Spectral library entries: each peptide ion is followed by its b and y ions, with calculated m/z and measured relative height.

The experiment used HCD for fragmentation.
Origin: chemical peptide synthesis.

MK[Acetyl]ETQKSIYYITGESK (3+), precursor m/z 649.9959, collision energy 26
147.113 5 y(1)
234.145 18 y(2)
302.153 38 b(2)
317.674 2 y(6)^2
363.187 2 y(3)
394.702 2 b(6)^2
399.206 5 y(7)^2
420.209 28 y(4)
431.196 15 b(3)
438.218 33 b(7)^2
494.760 12 b(8)^2
521.257 68 y(5)
532.244 6 b(4)
576.292 23 b(9)^2
634.341 73 y(6)
644.843 9 y(11)^2
657.824 20 b(10)^2
660.302 15 b(5)
708.872 1 y(12)^2
714.366 6 b(11)^2
759.396 25 y(13)^2
764.889 6 b(12)^2
788.397 10 b(6)
797.404 87 y(7)
823.917 88 y(14)^2
875.429 24 b(7)
908.970 49 y(15)^2
960.467 100 y(8)
988.513 26 b(8)
1073.551 14 y(9)
1151.577 16 b(9)
1160.583 20 y(10)
1288.678 4 y(11)
1314.640 8 b(10)

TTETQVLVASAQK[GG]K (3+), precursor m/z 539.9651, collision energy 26
147.113 4 y(1)
203.103 28 b(2)
338.193 12 y(5)^2
373.711 22 y(6)^2
389.251 17 y(2)
423.246 9 y(7)^2
433.193 3 b(4)
517.309 13 y(3)
561.251 13 b(5)
588.346 28 y(4)
643.875 9 y(11)^2
660.320 41 b(6)
675.378 78 y(5)
708.396 26 y(12)^2
746.416 100 y(6)
758.920 7 y(13)^2
773.404 37 b(7)
845.484 48 y(7)
872.472 9 b(8)
958.568 17 y(8)
1057.636 5 y(9)

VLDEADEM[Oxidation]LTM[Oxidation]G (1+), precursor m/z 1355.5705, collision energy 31
223.075 52 y(2)
324.122 100 y(3)
437.206 40 y(4)
457.229 50 b(4)
528.266 56 b(5)
643.293 62 b(6)
772.336 99 b(7)
919.371 90 b(8)
1032.455 37 b(9)

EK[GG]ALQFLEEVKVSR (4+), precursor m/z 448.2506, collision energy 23
278.658 2 b(4)^2
294.695 2 y(5)^2
320.522 2 y(8)^3
342.687 4 b(5)^2
359.216 2 y(6)^2
361.219 2 y(3)
369.545 6 y(9)^3
372.188 3 b(2)
412.231 3 y(10)^3
423.738 18 y(7)^2
443.225 4 b(3)
449.926 1 y(11)^3
480.280 38 y(8)^2
489.314 3 y(4)
539.294 4 b(13)^3
553.814 100 y(9)^2
554.318 60 y(13)^3
556.309 7 b(4)
588.383 3 y(5)
617.843 17 y(10)^2
684.367 6 b(5)
717.425 3 y(6)
831.436 2 b(6)
846.468 5 y(7)

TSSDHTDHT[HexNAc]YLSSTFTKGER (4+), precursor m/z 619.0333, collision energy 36
175.119 43 y(1)
181.095 54 y(3)^2
189.087 31 b(2)
361.183 28 y(3)
419.725 6 y(7)^2
441.173 33 b(8)^2
463.241 6 y(8)^2
489.278 30 y(4)
506.757 20 y(9)^2
528.205 11 b(5)
563.299 10 y(10)^2
590.326 49 y(5)
644.830 9 y(11)^2
694.996 7 y(16)^3
723.991 8 b(18)^3
737.394 43 y(6)
838.442 25 y(7)
881.338 7 b(8)
925.474 43 y(8)
1012.506 100 y(9)
1125.590 41 y(10)
1288.653 19 y(11)

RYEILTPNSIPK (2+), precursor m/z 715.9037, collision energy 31
147.113 10 y(1)
244.166 100 y(2)
357.250 2 y(3)
388.719 1 b(6)^2
449.214 2 b(3)
494.267 1 b(8)^2
537.783 9 b(9)^2
562.298 2 b(4)
655.377 3 y(6)
675.382 7 b(5)
756.425 1 y(7)
776.430 27 b(6)
987.526 4 b(8)
1074.558 18 b(9)
1187.642 43 b(10)

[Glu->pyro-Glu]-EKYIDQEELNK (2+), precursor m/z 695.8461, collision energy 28
147.113 27 y(1)
240.134 100 b(2)
261.156 55 y(2)
374.240 29 y(3)
403.198 84 b(3)
503.282 20 y(4)
516.282 47 b(4)
576.283 3 y(9)^2
631.309 24 b(5)
632.325 21 y(5)
640.330 1 y(10)^2
759.367 3 b(6)
760.384 23 y(6)
875.411 63 y(7)
888.410 4 b(7)
988.495 25 y(8)
1017.452 6 b(8)
1130.536 4 b(9)
1151.558 21 y(9)
1244.579 5 b(10)

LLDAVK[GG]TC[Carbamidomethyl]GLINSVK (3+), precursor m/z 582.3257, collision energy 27
147.113 9 y(1)
227.175 46 b(2)
246.181 4 y(2)
333.213 7 y(3)
342.202 22 b(3)
413.239 12 b(4)
445.742 4 y(8)^2
447.256 18 y(4)
496.266 5 y(9)^2
512.308 5 b(5)
560.340 24 y(5)
617.335 63 y(10)^2
666.869 33 y(11)^2
673.424 6 y(6)
702.387 19 y(12)^2
730.446 34 y(7)
754.446 4 b(6)
759.901 100 y(13)^2
816.443 36 y(14)^2
890.476 29 y(8)
991.524 55 y(9)
1072.546 4 b(9)
1233.662 14 y(10)